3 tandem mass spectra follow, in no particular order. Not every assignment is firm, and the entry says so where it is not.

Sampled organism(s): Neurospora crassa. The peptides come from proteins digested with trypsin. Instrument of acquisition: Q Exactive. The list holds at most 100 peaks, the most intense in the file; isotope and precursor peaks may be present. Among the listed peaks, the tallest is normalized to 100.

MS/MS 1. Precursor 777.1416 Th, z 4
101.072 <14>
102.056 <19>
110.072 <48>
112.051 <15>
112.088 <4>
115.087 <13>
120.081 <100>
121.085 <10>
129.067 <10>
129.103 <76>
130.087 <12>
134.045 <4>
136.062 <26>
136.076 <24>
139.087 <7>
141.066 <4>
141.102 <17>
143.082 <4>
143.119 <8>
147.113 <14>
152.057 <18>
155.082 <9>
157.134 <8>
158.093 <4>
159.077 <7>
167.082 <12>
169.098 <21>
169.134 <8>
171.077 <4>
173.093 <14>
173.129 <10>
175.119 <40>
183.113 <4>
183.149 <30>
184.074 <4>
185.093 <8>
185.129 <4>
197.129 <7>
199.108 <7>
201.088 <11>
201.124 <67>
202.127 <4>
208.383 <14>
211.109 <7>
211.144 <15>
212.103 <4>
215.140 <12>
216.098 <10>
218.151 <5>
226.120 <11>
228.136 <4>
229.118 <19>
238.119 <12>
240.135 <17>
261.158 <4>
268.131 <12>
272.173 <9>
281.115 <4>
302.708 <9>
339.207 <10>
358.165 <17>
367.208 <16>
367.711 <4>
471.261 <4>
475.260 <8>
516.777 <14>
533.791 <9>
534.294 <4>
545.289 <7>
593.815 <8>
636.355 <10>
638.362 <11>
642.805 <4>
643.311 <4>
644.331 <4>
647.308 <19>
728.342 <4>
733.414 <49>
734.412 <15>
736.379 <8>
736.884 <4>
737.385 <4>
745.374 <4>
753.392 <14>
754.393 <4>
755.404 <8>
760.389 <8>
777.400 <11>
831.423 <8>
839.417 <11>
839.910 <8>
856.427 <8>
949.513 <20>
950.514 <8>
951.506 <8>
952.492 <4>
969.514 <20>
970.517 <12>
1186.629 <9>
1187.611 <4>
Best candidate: KLGHSEFGLPIQSAAPSTPGT[Phospho]PVDSTFKR
Estimated confidence: probable
Species: Neurospora crassa
Ions assigned: 120.081 Imm-F, 110.072 Imm-H, 175.119 y1, 969.514 b9, 949.513 y8, 647.308 internal PVDSTF, 102.056 Imm-E, 141.102 b3-H2O^2, 240.135 internal AAP, 101.072 Imm-Q, 516.777 y9-H3PO4^2, 753.392 y6, 970.517 b9 M+1, 638.362 y5, 839.417 b8-NH3, 121.085 Imm-F M+1, 533.791 b10^2, 1186.629 y11-H3PO4, 856.427 b8, 593.815 y11-H3PO4^2, 951.506 b9-H2O, 950.514 y8 M+1, 736.379 y14-H3PO4^2, 475.260 y8^2, 760.389 b15-NH3^2, 545.289 b16^3, 642.805 y11^2, 534.294 b10^2 M+1, 952.492 b9-NH3, 112.088 Imm-R-NH3, 158.093 y1-NH3, 737.385 y14-H3PO4^2 M+2, 754.393 y6 M+1, 644.331 y12-H3PO4^2, 736.884 y14-H3PO4^2 M+1, 643.311 y11^2 M+1

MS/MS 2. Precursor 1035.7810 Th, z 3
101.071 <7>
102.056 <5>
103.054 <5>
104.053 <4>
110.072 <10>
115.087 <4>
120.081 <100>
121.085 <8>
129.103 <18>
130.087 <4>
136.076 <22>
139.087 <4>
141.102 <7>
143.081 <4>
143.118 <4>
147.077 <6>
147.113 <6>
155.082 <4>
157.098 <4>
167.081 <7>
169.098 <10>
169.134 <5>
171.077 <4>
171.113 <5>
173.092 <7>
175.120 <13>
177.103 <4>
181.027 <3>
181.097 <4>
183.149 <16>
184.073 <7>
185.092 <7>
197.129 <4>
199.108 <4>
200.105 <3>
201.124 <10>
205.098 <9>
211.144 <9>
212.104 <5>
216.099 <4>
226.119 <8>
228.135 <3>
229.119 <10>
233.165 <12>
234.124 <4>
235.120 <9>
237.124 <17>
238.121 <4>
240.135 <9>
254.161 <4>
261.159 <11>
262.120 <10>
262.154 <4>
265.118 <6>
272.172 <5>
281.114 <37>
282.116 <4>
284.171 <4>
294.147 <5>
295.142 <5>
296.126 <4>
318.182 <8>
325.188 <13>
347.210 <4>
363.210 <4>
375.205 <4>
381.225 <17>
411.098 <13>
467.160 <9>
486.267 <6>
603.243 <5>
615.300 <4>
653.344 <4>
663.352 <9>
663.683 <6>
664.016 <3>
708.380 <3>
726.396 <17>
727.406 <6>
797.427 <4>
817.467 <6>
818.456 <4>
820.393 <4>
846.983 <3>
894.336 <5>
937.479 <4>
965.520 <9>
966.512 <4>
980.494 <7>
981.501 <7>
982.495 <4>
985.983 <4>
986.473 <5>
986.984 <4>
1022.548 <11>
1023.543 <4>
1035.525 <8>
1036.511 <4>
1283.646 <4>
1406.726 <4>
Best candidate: TYAS[Phospho]ENDMPSEGSYPINFGPAAPFTPHK
Estimated confidence: unlikely
Could also be: TYASENDMPSEGS[Phospho]YPINFGPAAPFTPHK [unlikely]; TYASENDMPS[Phospho]EGSYPINFGPAAPFTPHK [unlikely]; TYASENDMPSEGSY[Phospho]PINFGPAAPFTPHK [unlikely]
The fragments leave the site open.
Species: Neurospora crassa
Ions assigned, taking the likeliest candidate: 120.081 Imm-F, 136.076 Imm-Y, 129.103 y1-H2O, 381.225 y3, 237.124 a2, 726.396 y6, 325.188 internal PIN, 1022.548 y10, 110.072 Imm-H, 965.520 y9, 240.135 internal PAA, 226.119 internal GPA, 121.085 Imm-F M+1, 265.118 b2, 147.113 y1, 727.406 y6 M+1, 894.336 b8-H3PO4, 102.056 Imm-E, 797.427 y7, 284.171 y2, 375.205 internal INF, 104.053 Imm-M, 1023.543 y10 M+1, 130.087 y1-NH3, 1283.646 y12, 708.380 y6-H2O

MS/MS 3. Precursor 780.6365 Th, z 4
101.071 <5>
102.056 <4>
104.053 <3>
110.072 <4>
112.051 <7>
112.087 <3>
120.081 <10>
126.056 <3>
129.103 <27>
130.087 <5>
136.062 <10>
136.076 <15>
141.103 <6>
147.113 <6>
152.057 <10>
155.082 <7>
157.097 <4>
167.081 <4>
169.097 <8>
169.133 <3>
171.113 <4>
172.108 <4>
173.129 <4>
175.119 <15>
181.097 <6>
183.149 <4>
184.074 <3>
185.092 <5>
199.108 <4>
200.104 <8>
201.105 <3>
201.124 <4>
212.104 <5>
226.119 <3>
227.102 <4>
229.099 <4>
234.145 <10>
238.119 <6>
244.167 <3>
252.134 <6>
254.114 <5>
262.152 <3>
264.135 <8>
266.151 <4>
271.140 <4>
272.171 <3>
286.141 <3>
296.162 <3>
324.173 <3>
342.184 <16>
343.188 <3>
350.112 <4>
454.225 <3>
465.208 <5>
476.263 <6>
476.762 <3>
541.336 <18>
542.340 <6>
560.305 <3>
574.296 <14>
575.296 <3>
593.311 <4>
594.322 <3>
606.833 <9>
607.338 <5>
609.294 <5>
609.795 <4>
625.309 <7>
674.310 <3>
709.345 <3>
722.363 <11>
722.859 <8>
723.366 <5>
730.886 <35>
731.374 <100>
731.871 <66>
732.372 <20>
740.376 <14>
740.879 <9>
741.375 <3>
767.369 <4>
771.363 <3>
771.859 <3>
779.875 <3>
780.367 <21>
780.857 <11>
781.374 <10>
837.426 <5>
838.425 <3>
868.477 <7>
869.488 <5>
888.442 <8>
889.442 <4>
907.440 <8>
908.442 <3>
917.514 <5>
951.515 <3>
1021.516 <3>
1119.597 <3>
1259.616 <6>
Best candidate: QAAQT[Phospho]VADVKSPVQQTKPSPAPTSTTADSK
Estimated confidence: possible
Could also be: QAAQTVADVKS[Phospho]PVQQTKPSPAPTSTTADSK [possible]; QAAQTVADVKSPVQQT[Phospho]KPSPAPTSTTADSK [unlikely]
The fragments leave the site open.
Species: Neurospora crassa
Ions assigned, taking the likeliest candidate: 129.103 y1-H2O, 234.145 y2, 907.440 y9, 200.104 b2, 147.113 y1, 1259.616 y13, 101.071 a1, 254.114 b3-NH3, 130.087 y1-NH3, 172.108 a2, 271.140 b3, 767.369 b8-H3PO4, 1119.597 y22-NH3^2, 908.442 y9 M+1, 709.345 y7, 454.225 y9^2, 201.105 b2 M+1